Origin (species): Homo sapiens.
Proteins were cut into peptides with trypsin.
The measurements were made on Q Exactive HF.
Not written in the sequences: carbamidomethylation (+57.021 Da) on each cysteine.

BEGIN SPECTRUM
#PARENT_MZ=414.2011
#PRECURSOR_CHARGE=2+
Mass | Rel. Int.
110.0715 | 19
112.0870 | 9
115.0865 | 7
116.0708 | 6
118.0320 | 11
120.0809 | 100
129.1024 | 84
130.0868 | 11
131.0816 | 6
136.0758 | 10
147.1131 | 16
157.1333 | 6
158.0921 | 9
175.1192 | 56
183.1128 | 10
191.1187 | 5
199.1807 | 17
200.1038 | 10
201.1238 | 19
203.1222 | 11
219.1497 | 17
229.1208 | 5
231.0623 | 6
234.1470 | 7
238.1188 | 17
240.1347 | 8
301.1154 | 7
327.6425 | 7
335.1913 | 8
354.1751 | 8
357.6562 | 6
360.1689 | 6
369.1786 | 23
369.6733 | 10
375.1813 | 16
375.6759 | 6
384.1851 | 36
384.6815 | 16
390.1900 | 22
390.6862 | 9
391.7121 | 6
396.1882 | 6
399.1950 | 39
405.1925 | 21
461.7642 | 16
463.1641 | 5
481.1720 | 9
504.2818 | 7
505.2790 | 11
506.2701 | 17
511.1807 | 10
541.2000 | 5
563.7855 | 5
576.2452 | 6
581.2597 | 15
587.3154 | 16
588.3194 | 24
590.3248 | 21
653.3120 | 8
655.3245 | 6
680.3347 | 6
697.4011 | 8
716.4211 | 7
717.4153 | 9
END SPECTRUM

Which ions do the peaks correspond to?
* 147.1131 = y1
* 234.1470 = y2
* 335.1913 = y3
* 581.2597 = y5
* 680.3347 = y6
* 129.1024 = y1-18
* 130.0868 = y1-17
* 360.1689 = b3-18
* 576.2452 = b5-18
* 219.1497 = a2
* 405.1925 = precursor-18^2
* 120.0809 = Imm-F

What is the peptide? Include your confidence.
- FVMDTSK - firm